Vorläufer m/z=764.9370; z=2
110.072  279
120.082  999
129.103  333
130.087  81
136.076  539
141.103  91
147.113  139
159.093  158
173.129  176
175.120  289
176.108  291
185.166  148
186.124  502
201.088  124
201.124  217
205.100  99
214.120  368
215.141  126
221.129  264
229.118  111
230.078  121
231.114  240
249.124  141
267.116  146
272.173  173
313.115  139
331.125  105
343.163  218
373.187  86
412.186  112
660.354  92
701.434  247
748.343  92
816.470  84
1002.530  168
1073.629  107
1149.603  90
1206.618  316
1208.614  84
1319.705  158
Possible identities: {"NVELSVEGNILTIK": "90%"}
PTMs: none; Theoretical neutral mass: 1527.8508 Da; Mass error: +5.6 ppm; Share of listed intensity explained: 21%; Cleavages seen: 4 of 13; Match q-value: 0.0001; Order not shown by the fragments: N1-V2, S5-I13
Fragment matches:
- 147.113: y1+ +K
- 1073.629: y10+
- 214.120: b2+ +NV
- 343.163: b3+ +E
- 129.103: y1-H2O+
- 130.087: y1-NH3+
- 186.124: a2+

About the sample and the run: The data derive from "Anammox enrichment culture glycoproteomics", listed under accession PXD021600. Organisms in this study: Candidatus Kuenenia stuttgartensis and Candidatus Brocadia sapporoensis. Bead-beating lysis, TCA precipitation, reduction/alkylation, trypsin digestion, HLB desalting, optional ZIC glycopeptide enrichment or in-gel digestion; nanoLC C18 on Q Exactive Plus, DDA top10 (MS2 17K or 140K resolution). Digested with trypsin. The data were collected using HCD fragmentation.